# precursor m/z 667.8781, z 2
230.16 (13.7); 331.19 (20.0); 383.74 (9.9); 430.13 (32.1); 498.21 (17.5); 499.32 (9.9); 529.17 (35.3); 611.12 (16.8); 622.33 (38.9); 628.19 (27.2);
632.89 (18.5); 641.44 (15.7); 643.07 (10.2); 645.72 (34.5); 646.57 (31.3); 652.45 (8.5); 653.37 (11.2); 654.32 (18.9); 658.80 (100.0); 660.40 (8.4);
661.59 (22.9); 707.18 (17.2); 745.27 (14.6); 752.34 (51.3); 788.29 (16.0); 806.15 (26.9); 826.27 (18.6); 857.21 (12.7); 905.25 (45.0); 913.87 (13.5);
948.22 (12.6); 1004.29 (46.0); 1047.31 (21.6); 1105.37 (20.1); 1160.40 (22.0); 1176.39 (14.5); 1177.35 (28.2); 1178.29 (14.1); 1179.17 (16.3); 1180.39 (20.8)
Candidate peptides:
#1 [TMT6plex]-TVVVC[Carbamidomethyl]C[Carbamidomethyl]VLR - very strong, 99%
Mods: a TMT 6/10/11-plex tag on the N-terminus, carbamidomethylation on C5 and carbamidomethylation on C6
Molecular formula: C54[13C]4H104N15[15N]O15S2
Calculated monoisotopic mass: 1333.7413 Da
Error: +0.3 ppm
Share of listed intensity explained: 43%
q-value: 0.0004
Measured neutral mass: 1333.742 Da
Order not fixed by the main ion series: none
Annotation: 658.80: parent-18^2; 1004.29: y8; 905.25: y7; 529.17: b3; 430.13: b2; 628.19: b4; 806.15: y6; 1160.40: b8; 1047.31: b7; 707.18: y5; 788.29: b5; 948.22: b6

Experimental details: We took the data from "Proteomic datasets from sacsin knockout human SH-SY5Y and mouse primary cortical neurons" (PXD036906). Source organism: Mus musculus. The study asks how loss of sacsin, the protein mutated in the inherited cerebellar ataxia ARSACS, causes cellular deficits. Sacsin knockout and wild type human SH-SY5Y cells and mouse primary cortical neurons were profiled by proteome, phosphoproteome, kinome and surfaceome analyses. The single run here is a TMT-multiplexed primary neuron proteome search result that combines both genotypes. The protease here was trypsin. Method used for fragmentation: CID. Expect fragment mass errors of up to 0.5 m/z.